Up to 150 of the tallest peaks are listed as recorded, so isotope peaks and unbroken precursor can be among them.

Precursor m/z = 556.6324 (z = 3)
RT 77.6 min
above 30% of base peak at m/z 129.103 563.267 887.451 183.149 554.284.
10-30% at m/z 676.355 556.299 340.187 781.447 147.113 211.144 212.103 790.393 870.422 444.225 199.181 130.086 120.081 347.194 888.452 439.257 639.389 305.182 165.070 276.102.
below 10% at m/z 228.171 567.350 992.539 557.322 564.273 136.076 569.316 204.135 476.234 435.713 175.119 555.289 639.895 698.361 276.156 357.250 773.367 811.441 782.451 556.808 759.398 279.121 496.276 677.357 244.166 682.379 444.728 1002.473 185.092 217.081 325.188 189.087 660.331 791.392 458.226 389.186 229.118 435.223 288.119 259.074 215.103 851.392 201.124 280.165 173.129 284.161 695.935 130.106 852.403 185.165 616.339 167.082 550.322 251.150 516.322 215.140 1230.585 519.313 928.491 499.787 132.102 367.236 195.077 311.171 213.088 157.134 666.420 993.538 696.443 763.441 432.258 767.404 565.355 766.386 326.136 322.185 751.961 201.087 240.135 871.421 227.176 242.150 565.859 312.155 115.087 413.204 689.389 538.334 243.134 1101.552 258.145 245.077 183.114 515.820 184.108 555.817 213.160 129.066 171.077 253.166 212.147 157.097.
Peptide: VKPIEVDPNLSEAEK
Confidence: very high
Modified residues: none
Explained intensity: 57%
Backbone bonds with an ion: 12 of 14
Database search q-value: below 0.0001
Protein match: General amino-acid permease GAP1 (GAP1, P19145)
Residues: 62-76
Organism: Saccharomyces cerevisiae
Order taken from the database: V1-K2, P3-I4
Labelled peaks: 129.103 (y1-H2O) | 130.086 (y1-NH3) | 130.106 (y1-H2O 13C) | 147.113 (y1) | 211.144 (b2-NH3) | 212.147 (b2-NH3 13C) | 228.171 (b2) | 258.145 (y2-H2O) | 276.156 (y2) | 288.119 (int. SEA) | 312.155 (int. VDP) | 325.188 (int. PNL) | 340.187 (int. PIE) | 347.194 (y3) | 435.223 (y8-H2O++) | 435.713 (y8-NH3++) | 439.257 (int. PIEV) | 444.225 (y8++) | 444.728 (y8++ 13C) | 458.226 (y4-H2O) | 476.234 (y4) | 550.322 (b5-NH3) | 554.284 (int. PIEVD) | 555.289 (int. PIEVD 13C) | 563.267 (y5) | 564.273 (y5 13C) | 567.350 (b5) | 666.420 (b6) | 676.355 (y6) | 677.357 (y6 13C) | 763.441 (b7-H2O) | 773.367 (y7-NH3) | 781.447 (b7) | 782.451 (b7 13C) | 790.393 (y7) | 791.392 (y7 13C) | 870.422 (y8-NH3) | 871.421 (y8-NH3 13C) | 887.451 (y8) | 888.452 (y8 13C) | 992.539 (b9) | 993.538 (b9 13C) | 1002.473 (y9) | 1101.552 (y10) | 1230.585 (y11)

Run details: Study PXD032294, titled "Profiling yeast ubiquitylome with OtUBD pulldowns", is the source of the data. Sample from Saccharomyces cerevisiae. The digesting enzyme was trypsin. Acquisition was done on Q Exactive.